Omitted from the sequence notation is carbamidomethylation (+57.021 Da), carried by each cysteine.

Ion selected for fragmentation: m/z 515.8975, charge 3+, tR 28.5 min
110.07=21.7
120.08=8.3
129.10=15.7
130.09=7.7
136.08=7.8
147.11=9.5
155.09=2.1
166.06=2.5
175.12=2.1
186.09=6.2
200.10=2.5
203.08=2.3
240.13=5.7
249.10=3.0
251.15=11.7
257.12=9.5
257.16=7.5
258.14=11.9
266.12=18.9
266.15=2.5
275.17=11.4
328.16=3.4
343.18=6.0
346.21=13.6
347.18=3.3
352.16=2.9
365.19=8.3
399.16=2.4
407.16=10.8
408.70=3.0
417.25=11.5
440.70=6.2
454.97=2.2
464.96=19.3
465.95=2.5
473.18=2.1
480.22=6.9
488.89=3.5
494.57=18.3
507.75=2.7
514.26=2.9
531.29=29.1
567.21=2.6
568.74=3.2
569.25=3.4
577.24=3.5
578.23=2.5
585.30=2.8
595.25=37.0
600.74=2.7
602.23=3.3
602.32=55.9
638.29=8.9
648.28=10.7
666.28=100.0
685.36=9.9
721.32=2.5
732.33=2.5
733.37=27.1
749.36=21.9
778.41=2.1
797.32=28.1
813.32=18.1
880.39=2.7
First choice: HQVDDAM[Oxidation]MANAAQK
ID confidence: 0.60
Runners-up: HQVDDAMM[Oxidation]ANAAQK, probability 0.35
Observed mass: 1544.671 Da
Peak annotations (best match): [(110.07, "immonium H"), (129.10, "y1-H2O"), (130.09, "y1-NH3"), (147.11, "y1"), (186.09, "AN internal"), (200.10, "AQ internal"), (203.08, "MA internal"), (249.10, "b2-NH3"), (257.12, "ANA internal"), (257.16, "y2-H2O"), (258.14, "y2-NH3"), (266.12, "b2"), (266.15, "y5^2"), (275.17, "y2"), (328.16, "ANAA internal"), (346.21, "y3"), (347.18, "b3-H2O"), (365.19, "b3"), (407.16, "b7^2"), (408.70, "y8-CH4SO^2"), (417.25, "y4"), (440.70, "y8^2"), (480.22, "b4"), (494.57, "parent-CH4SO^3"), (514.26, "y5-NH3"), (531.29, "y5"), (577.24, "b5-H2O"), (585.30, "y6-NH3"), (595.25, "b5"), (600.74, "b11^2"), (602.32, "y6"), (638.29, "a6"), (648.28, "b6-H2O"), (666.28, "b6"), (733.37, "y7"), (813.32, "b7"), (880.39, "y8")]

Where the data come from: The sample comes from Homo sapiens. Fragmentation used: HCD.